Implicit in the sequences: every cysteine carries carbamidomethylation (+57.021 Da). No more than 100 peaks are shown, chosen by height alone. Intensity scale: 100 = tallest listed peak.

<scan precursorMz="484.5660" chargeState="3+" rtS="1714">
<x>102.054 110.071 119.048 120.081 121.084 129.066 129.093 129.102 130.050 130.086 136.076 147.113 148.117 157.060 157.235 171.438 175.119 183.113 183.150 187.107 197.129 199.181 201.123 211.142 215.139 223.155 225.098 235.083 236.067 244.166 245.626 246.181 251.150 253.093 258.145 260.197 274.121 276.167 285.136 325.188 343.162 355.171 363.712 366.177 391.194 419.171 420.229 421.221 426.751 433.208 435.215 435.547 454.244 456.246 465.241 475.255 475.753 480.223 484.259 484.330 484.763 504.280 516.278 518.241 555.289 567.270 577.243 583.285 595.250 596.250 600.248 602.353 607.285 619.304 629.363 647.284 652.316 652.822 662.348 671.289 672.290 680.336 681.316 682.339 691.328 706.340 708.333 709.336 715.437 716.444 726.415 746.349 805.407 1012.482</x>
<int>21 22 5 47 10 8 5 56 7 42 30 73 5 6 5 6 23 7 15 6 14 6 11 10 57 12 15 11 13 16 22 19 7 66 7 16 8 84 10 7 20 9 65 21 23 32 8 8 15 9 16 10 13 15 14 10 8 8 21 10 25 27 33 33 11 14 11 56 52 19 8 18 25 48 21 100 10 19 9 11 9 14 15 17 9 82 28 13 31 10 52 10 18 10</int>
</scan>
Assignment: RM(ox)DVEVSDIDTR (confidence 99%)
Formula: C57H98N18O24S | Theoretical neutral mass: 1450.6722 Da | Error: +2.7 ppm | Intensity explained: 29% | Bond coverage: 9 of 11 | Protein match: Microtubule-binding protein (TGME49_249990, A0A125YQ73) | Protein positions: 284-295 | Neutral mass: 1450.676 Da
Peaks accounted for: Imm-E (102.054), y1 (175.119), y2 (276.167), b3-CH4SO (355.171), y3 (391.194), b3 (419.171), b4-CH4SO (454.244), y4 (504.280), b4 (518.241), b5-CH4SO (583.285), y5 (619.304), b5 (647.284), y6 (706.340), b6 (746.349), y7 (805.407)

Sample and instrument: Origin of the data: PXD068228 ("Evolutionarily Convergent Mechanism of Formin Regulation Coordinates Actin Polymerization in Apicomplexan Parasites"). The sample was obtained from Toxoplasma gondii ME49. Experimental condition: strain: ME49; extract: in-gel tryptic digest. Protease used: trypsin. Recorded on Orbitrap Eclipse.